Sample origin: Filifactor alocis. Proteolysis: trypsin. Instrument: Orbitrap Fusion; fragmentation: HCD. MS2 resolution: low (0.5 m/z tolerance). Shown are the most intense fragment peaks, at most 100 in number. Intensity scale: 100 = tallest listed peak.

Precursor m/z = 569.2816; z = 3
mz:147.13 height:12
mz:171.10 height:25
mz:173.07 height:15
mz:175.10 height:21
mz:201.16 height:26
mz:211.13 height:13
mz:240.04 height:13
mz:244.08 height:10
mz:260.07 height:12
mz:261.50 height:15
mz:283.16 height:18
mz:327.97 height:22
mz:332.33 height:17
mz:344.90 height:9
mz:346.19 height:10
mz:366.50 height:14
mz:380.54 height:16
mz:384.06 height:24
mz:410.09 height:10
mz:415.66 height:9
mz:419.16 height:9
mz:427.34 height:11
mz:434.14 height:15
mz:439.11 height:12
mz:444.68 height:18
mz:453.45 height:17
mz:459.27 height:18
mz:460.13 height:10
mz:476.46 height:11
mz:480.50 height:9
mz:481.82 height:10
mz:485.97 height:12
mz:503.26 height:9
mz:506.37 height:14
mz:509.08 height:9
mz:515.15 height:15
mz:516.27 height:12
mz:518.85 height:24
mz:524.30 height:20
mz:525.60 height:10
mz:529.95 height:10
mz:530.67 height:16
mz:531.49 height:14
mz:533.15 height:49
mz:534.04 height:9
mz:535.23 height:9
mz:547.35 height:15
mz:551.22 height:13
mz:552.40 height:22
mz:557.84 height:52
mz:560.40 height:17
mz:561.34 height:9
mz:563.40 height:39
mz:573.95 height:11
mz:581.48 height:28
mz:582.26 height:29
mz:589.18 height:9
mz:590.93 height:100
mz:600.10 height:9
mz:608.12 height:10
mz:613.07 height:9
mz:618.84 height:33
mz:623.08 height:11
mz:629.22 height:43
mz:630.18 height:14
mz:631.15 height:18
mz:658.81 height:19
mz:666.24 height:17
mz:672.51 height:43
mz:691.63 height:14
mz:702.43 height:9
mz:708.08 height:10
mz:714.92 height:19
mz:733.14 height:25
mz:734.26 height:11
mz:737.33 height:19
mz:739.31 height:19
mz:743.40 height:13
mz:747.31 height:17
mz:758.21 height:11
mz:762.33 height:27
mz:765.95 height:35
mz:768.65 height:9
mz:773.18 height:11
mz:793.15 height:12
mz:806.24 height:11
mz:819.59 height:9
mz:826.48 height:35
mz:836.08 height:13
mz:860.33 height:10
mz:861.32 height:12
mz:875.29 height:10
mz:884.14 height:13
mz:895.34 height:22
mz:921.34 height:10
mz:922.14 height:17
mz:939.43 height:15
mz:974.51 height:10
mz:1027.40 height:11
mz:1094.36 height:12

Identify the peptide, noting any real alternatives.
QSFYDGIEHAVIGNR
Posterior probability: 99%

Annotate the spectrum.
| m/z | ion |
|---|---|
| 175.10 | y(1) |
| 346.19 | y(3) |
| 459.27 | y(4) |
| 533.15 | y(10)^2 |
| 563.40 | precursor-H2O^3 |
| 590.93 | y(11)^2 |
| 623.08 | b(5)-H2O |
| 629.22 | y(6) |
| 630.18 | y(6) M+1 |
| 672.51 | y(12)^2 |
| 895.34 | y(8) |

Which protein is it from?
Methionine aminopeptidase (map, D6GQ50), residues 129 to 143.